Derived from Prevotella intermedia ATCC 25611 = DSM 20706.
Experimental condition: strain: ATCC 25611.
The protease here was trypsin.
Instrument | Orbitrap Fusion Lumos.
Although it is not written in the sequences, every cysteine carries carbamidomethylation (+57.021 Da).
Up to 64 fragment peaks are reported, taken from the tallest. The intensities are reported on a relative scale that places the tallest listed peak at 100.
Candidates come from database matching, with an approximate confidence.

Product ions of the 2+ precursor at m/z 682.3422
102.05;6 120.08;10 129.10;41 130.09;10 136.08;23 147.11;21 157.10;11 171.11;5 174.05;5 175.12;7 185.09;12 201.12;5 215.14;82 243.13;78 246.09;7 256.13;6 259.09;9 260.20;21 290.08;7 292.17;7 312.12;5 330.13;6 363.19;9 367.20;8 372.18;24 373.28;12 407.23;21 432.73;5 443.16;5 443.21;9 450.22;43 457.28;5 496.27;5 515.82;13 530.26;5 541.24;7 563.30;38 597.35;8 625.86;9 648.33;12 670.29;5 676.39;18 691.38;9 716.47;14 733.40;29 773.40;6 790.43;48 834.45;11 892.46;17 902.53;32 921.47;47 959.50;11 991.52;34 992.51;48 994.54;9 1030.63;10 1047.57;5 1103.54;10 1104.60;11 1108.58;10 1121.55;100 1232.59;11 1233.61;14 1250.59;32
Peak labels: 147.11 -> y(1); 363.19 -> y(3); 450.22 -> y(4); 563.30 -> y(5); 676.39 -> y(6); 790.43 -> y(7); 921.47 -> y(8); 992.51 -> y(9); 1121.55 -> y(10); 1250.59 -> y(11); 243.13 -> b(2); 372.18 -> b(3); 443.21 -> b(4); 129.10 -> y(1)-H2O; 130.09 -> y(1)-NH3; 773.40 -> y(7)-NH3; 1103.54 -> y(10)-H2O; 670.29 -> b(6)-H2O; 215.14 -> a(2); 201.12 -> int LS; 246.09 -> int MN; 259.09 -> int EE; 312.12 -> int EEA-H2O; 330.13 -> int EEA; 102.05 -> imm E
Proposed peptide: IEEAMNILSSEK [firm, 99%]
Modified residues: none
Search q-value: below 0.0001
Order not shown by the fragments: S10-E11
Looks chimeric with: IGYKGEPFVILK, charge 2, m/z 682.40; its peaks: 171.11 -> b(2); 260.20 -> y(2); 373.28 -> y(3); 648.33 -> b(6); 716.47 -> y(6); 892.46 -> b(8); 902.53 -> y(8); 991.52 -> b(9); 1030.63 -> y(9); 1104.60 -> b(10)